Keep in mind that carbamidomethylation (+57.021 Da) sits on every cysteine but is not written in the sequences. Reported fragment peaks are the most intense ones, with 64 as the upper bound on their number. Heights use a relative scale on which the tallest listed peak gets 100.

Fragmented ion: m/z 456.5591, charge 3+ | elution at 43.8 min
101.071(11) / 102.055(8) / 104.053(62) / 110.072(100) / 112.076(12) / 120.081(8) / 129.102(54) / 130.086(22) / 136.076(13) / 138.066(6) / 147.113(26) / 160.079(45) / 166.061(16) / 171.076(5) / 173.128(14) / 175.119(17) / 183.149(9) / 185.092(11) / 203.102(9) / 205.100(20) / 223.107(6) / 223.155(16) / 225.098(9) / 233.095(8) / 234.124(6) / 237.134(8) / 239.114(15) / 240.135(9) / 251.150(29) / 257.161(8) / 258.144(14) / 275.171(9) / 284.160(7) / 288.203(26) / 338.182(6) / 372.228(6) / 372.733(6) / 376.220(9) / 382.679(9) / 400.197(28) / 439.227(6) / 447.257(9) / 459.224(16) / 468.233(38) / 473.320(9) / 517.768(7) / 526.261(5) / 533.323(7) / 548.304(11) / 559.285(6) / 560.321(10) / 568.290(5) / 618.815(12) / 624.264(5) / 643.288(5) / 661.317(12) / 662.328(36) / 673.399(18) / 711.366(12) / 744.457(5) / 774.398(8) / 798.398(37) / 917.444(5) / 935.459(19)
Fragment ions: 147.11 y1 +K, 275.17 y2 +Q, 376.22 y3 +T, 447.26 y4 +A, 548.30 y5 +T, 711.37 y6 +Y, 798.40 y7 +S, 935.46 y8 +H, 468.23 y8^2+, 517.77 y9^2+ +V, 568.29 y10^2+ +T, 618.82 y11^2+ +T, 233.10 b2 +MT, 129.10 y1-H2O, 130.09 y1-NH3, 257.16 y2-H2O, 258.14 y2-NH3, 917.44 y8-H2O, 459.22 y8-H2O^2+, 559.29 y10-H2O^2+, 205.10 a2, 185.09 int. TT-H2O, 203.10 int. TT, 225.10 int. HS, 237.13 int. VH, 338.18 int. TVH, 439.23 int. TTVH, 101.07 immonium Q, 104.05 immonium M, 110.07 immonium H, 136.08 immonium Y
Best hit: MTTVHSYTATQK, 99%
Cleavages seen: 11 of 11; From protein: Glyceraldehyde-3-phosphate dehydrogenase, testis-specific (GAPDHS, O14556); Location: 247-258; Order not fixed by the main ion series: none

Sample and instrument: The sample was taken from Homo sapiens. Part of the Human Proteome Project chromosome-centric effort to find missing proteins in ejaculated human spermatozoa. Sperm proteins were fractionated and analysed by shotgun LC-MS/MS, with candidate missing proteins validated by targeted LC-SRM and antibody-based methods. Fragmentation | HCD.